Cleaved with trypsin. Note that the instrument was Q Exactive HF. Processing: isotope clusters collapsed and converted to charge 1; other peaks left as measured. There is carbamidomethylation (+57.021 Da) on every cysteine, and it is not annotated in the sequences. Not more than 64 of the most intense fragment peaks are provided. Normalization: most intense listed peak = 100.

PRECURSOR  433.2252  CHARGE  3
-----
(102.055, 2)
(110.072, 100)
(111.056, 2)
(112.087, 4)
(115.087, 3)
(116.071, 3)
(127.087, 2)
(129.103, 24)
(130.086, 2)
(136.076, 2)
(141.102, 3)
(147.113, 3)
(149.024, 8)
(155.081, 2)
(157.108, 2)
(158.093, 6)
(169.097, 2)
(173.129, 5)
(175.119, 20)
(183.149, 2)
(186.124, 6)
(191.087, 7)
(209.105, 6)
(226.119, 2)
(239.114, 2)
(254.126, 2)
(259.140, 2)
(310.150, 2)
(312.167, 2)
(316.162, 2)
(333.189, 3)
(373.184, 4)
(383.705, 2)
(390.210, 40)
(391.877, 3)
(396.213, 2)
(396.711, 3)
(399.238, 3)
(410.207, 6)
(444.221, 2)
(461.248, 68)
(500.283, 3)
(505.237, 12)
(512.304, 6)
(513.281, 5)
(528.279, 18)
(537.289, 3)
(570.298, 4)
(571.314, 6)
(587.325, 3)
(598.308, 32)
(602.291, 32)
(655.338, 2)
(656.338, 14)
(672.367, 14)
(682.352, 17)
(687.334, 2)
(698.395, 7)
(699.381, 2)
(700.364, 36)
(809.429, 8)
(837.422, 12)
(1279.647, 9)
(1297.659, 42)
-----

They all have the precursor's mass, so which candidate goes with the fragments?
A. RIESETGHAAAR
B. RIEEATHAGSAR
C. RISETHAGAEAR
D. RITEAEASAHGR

Best fit: B

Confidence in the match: confident, 99%
Fragment ions: y1 175.119, y3 333.189, y4 390.210, y5 461.248, y6 598.308, b3 399.238, b4 528.279, b6 700.364, b7 837.422, y1-H2O 157.108, y1-NH3 158.093, y3-NH3 316.162, y4-NH3 373.184, y5-NH3 444.221, b2-NH3 2+ 127.087, b6-H2O 682.352, b7-H2O 2+ 410.207, a4 500.283, a6 672.367, a7 809.429, precursor 1297.659, HA internal 209.105, TH internal 239.114, ATH internal 310.150, imm E 102.055, imm H 110.072, imm R-NH3 112.087